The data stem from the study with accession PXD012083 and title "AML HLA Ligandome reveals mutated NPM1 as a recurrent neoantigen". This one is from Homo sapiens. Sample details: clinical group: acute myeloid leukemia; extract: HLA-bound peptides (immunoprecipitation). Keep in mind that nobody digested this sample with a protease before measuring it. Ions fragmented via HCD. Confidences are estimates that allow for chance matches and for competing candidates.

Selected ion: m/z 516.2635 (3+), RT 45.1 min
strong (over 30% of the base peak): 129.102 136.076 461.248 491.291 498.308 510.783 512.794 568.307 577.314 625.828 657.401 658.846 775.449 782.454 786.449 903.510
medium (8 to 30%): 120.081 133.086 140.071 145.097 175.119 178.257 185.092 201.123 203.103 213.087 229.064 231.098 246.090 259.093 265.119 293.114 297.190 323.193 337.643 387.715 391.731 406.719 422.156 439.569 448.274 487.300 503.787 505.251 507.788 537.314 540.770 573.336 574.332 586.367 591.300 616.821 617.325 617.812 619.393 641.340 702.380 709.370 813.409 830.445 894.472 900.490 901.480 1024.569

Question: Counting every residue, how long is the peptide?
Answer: Residues: 12.

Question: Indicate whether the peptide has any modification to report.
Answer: No, there is none to report.

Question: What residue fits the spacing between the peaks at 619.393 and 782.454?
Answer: The residue mass of tyrosine (Y) is 163.063, which matches the gap of 163.061.

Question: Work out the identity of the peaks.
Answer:
  136.076 Imm-Y
  175.119 y_1
  203.103 a_2
  213.087 b_2-H2O
  231.098 b_2
  391.731 y_6^2+
  422.156 internal YEE
  439.569 y_10^3+
  448.274 y_7^2+
  491.291 y_4
  503.787 y_8-H2O^2+
  512.794 y_8^2+
  568.307 y_9-H2O^2+
  577.314 y_9^2+
  619.393 y_5
  658.846 y_10^2+
  709.370 y_11^2+
  782.454 y_6
  1024.569 y_8

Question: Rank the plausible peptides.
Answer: ETYEEIYKSTKR
ID confidence: 99%
Competing matches: none